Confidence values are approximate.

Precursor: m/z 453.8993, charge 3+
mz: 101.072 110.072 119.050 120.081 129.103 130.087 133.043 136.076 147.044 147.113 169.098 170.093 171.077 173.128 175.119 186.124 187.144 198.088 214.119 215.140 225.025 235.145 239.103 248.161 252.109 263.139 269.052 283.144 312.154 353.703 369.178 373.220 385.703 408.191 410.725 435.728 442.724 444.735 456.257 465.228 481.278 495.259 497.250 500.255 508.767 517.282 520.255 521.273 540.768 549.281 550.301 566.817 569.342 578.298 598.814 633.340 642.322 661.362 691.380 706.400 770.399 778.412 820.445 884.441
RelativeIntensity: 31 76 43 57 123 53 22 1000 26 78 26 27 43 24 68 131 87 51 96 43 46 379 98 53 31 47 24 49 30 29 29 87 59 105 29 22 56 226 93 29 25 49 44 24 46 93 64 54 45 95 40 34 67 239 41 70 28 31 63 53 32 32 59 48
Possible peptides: {"YVNVNHIM[+15.9949]PTR": "confident"}
Monoisotopic mass: 1358.6765 Da
Error: -0.3 ppm
Matched intensity: 58%
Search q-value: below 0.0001
Protein match: 60S ribosomal protein L27 (Esi_0016_0132, D7FLL5)
Protein's organism: Ectocarpus siliculosus
Stretches of unproven order: N3-V4, P9-T10
Explained peaks: 136.08 (Imm-Y), 235.15 (a2), 186.12 (int VN-CO), 214.12 (int VN), 549.28 (y9++), 456.26 (y4-CH4SO), 517.28 (y9-CH4SO++), 373.22 (y3), 110.07 (Imm-H), 633.34 (y5), 175.12 (y1), 569.34 (y5-CH4SO), 520.26 (y4), 385.70 (y6++), 820.45 (y7-CH4SO), 442.72 (y7++), 706.40 (y6-CH4SO), 884.44 (y7), 263.14 (b2), 540.77 (y9-NH3++), 598.81 (y10++), 566.82 (y10-CH4SO++), 770.40 (y6), 252.11 (int NH), 353.70 (y6-CH4SO++), 410.73 (y7-CH4SO++)

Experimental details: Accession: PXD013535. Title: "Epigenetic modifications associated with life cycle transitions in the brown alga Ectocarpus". In terms of species, the sample is from Ectocarpus siliculosus. Recorded for this sample: strain: Ec32; material: histones from isolated nuclei; extract: acid-extracted histones, SDS-PAGE gel band, protease digest. For digestion, trypsin was used. Run on Q Exactive HF-X, fragmented with HCD.